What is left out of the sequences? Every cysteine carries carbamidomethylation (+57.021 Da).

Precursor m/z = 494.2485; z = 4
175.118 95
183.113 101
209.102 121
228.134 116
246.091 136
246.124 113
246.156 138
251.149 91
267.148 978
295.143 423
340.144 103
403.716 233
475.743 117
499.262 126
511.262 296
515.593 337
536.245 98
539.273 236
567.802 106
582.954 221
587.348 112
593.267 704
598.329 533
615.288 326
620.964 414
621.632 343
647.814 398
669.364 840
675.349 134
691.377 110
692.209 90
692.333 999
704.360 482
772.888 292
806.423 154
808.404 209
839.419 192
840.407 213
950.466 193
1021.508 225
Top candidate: INMAHLCIAGSHAVN(-17.03)GVAR
Estimated probability: 70%
Competing matches: another sequence or form (confidence 30%)
Neutral mass: 1972.965 Da
Peaks accounted for: 175.118 [y1], 209.102 [internal AH], 228.134 [b2], 246.091 [internal NM], 246.156 [y2], 251.149 [internal HL], 340.144 [internal MAH], 403.716 [y8^2+], 475.743 [y10^2+], 499.262 [y5], 511.262 [y11^2+], 515.593 [y15^3+], 539.273 [y16^3+], 567.802 [y12^2+], 582.954 [y17^3+], 598.329 [y6], 620.964 [y18^3+], 647.814 [y13^2+], 669.364 [y7], 704.360 [y14^2+], 772.888 [y15^2+], 806.423 [y8], 808.404 [y16^2+], 950.466 [y10], 1021.508 [y11]

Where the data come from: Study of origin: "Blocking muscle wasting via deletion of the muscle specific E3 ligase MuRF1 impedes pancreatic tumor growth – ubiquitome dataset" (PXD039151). Sample: Mus musculus. The study asks whether the muscle-specific E3 ubiquitin ligase MuRF1 is required for muscle wasting caused by pancreatic cancer. Wild-type and MuRF1 knockout mice received orthotopic KPC pancreatic tumor cells or saline (sham), and tibialis anterior muscles were collected over tumor progression. This dataset covers the ubiquitinome, measured on pooled muscle samples per group. Protease used: trypsin. Fragment spectra were generated by HCD and measured on Orbitrap Fusion Lumos.